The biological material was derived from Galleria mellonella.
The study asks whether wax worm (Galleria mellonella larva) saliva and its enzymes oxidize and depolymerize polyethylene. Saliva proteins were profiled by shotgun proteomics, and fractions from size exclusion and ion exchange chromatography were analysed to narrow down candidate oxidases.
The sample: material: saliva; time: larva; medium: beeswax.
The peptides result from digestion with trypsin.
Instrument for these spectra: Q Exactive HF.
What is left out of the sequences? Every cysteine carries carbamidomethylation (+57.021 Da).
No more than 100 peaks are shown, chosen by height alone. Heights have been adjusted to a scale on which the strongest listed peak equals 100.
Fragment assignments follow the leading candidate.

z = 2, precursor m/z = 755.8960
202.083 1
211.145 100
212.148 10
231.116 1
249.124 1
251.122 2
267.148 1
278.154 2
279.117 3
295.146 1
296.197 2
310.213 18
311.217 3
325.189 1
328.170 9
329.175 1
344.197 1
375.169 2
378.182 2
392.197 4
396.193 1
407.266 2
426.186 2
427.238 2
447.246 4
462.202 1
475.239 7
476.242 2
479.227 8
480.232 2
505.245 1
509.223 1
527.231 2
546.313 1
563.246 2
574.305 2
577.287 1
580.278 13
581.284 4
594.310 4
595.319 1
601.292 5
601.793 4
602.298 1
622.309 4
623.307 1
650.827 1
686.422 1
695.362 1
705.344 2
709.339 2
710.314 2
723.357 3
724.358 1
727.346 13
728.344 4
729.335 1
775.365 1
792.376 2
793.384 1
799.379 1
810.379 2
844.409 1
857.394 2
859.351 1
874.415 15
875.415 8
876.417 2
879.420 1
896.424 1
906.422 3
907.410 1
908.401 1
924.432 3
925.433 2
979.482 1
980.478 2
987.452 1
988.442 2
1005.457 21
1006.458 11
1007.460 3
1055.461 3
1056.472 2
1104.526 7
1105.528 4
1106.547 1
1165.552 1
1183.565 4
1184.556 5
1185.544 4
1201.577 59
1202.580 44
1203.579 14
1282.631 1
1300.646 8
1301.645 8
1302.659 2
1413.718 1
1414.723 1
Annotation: 278.154: y2, 392.197: y3, 479.227: y4, 580.278: y5, 727.346: y6, 874.415: y7, 1005.457: y8, 1104.526: y9, 1201.577: y10, 601.292: y10(2+), 1300.646: y11, 650.827: y11(2+), 1413.718: y12, 211.145: b2, 310.213: b3, 407.266: b4, 375.169: y3-NH3, 462.202: y4-NH3, 563.246: y5-NH3, 709.339: y6-H2O, 710.314: y6-NH3, 857.394: y7-NH3, 987.452: y8-H2O, 1183.565: y10-H2O, 1184.556: y10-NH3, 1282.631: y11-H2O, 202.083: internal SN, 231.116: internal VM, 249.124: internal FT, 251.122: internal MF-CO, 267.148: internal FF-CO, 279.117: internal MF, 295.146: internal FF, 296.197: internal VPV, 328.170: internal PVM, 378.182: internal VMF, 396.193: internal FFT, 426.186: internal MFF, 427.238: internal VPVM, 475.239: internal PVMF, 527.231: internal MFFT, 622.309: internal PVMFF, 723.357: internal PVMFFT, 212.148: b2 13C, 311.217: b3 13C, 329.175: internal PVM 13C, 476.242: internal PVMF 13C, 480.232: y4 13C, 581.284: y5 13C, 601.793: y10(2+) 13C, 602.298: y10(2+) 13C2, 623.307: internal PVMFF 13C, 724.358: internal PVMFFT 13C, 728.344: y6 13C, 875.415: y7 13C, 876.417: y7 13C2, 1006.458: y8 13C, 1007.460: y8 13C2, 1105.528: y9 13C, 1202.580: y10 13C, 1203.579: y10 13C2, 1301.645: y11 13C, 1302.659: y11 13C2, 1414.723: y12 13C
Best hit: PIVPVMFFTSNMK [0.99]
PTMs: none
Calculated monoisotopic mass: 1509.7724 Da
Precursor mass error: +3.4 ppm
Source protein: Basic juvenile hormone-suppressible protein 2-like (LOC113516016, A0A6J1WMG8)
Residues: 682-694
Precursor neutral mass: 1509.777 Da